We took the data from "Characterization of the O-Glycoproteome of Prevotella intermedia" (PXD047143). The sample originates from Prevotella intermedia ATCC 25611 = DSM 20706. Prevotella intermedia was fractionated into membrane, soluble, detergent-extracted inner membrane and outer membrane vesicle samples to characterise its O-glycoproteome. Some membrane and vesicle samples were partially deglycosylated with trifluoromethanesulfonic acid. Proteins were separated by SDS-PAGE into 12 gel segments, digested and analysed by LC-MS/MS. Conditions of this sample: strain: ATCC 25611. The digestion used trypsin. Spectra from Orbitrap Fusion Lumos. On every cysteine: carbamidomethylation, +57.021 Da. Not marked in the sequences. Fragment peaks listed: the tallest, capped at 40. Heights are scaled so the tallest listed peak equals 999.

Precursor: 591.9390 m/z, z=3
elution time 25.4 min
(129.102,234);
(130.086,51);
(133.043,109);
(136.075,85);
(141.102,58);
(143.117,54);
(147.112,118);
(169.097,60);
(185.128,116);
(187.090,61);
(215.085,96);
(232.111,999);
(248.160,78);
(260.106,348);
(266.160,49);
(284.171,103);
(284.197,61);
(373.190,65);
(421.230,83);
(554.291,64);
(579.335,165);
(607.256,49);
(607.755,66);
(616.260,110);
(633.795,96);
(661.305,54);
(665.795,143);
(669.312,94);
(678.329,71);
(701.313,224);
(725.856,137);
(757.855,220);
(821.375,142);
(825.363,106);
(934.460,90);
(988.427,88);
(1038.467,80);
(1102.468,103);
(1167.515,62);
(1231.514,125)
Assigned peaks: 147.112 is y1 +K; 284.171 is y2 +H; 421.230 is y3 +H; 678.329 is y5 +QE; 825.363 is y6 +M[Oxidation]; 988.427 is y7 +Y; 1102.468 is y8 +N; 1231.514 is y9 +E; 616.260 is y9(2+); 665.795 is y10(2+) +V; 701.313 is y11(2+) +A; 757.855 is y12(2+) +I; 260.106 is b2 +CV; 373.190 is b3 +I; 129.102 is y1-H2O; 130.086 is y1-NH3; 266.160 is y2-H2O; 661.305 is y5-NH3; 1038.467 is y8-CH4SO; 1167.515 is y9-CH4SO; 607.256 is y9-H2O(2+); 633.795 is y10-CH4SO(2+); 669.312 is y11-CH4SO(2+); 725.856 is y12-CH4SO(2+); 133.043 is a1; 232.111 is a2; 185.128 is internal-IA; 284.197 is internal-VIA; 136.075 is Y immonium; 607.755 is y9-H2O(2+) iso1
Suggested sequence: CVIAVENYM[Oxidation]QEHHK
Probability correct: 99%
Other candidates: none
Molecular formula: C75H116N22O24S2
Precursor mass error: -1.3 ppm
Bonds covered: 11 of 13
Observed mass: 1772.795 Da